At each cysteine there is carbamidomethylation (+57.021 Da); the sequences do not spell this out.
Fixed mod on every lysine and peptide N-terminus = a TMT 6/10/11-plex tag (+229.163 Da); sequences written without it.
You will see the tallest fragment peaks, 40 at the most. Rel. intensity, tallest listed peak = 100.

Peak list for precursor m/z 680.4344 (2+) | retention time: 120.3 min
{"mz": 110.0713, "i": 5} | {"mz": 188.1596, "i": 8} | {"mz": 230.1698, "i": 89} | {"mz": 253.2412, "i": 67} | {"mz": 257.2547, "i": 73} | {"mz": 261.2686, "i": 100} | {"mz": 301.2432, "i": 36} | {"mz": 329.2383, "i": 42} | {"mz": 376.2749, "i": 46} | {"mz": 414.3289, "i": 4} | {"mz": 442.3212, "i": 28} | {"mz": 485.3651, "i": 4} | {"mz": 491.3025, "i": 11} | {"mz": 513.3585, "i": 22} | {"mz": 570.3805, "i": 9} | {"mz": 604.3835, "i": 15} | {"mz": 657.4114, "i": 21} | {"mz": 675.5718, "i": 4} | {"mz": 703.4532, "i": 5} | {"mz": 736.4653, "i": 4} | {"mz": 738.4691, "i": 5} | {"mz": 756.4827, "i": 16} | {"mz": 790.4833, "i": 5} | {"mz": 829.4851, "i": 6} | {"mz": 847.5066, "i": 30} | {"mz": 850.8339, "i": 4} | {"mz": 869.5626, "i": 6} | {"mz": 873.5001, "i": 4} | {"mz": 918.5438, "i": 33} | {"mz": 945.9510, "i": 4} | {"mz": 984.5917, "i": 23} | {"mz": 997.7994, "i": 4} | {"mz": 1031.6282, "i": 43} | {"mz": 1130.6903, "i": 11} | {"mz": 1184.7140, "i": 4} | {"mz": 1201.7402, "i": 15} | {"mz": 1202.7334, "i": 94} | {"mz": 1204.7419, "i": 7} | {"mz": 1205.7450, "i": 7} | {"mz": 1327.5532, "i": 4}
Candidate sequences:
1. VLAGSVIDK (0.99)
Modifications: only the fixed ones
Elemental formula: C56[13C]8H112N12[15N]2O17
Mass error: +0.3 ppm
Cleavages seen: 8 of 8
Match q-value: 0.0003
Protein match: MAGUK p55 subfamily member 6 (MGAL_10B005294, A0A8B6DCW7)
Precursor neutral mass: 1358.854 Da
Order not fixed by the main ion series: none
Identified fragments: 376.2749: y1, 491.3025: y2, 604.3835: y3, 703.4532: y4, 790.4833: y5, 847.5066: y6, 918.5438: y7, 1031.6282: y8, 329.2383: b1, 442.3212: b2, 513.3585: b3, 570.3805: b4, 657.4114: b5, 756.4827: b6, 869.5626: b7, 984.5917: b8, 738.4691: b6-H2O, 301.2432: a1, 414.3289: a2, 485.3651: a3, 230.1698: whole tag

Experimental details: The sample material stems from Mytilus galloprovincialis. Protease used: trypsin. The mass spectrometer was LTQ Orbitrap Elite.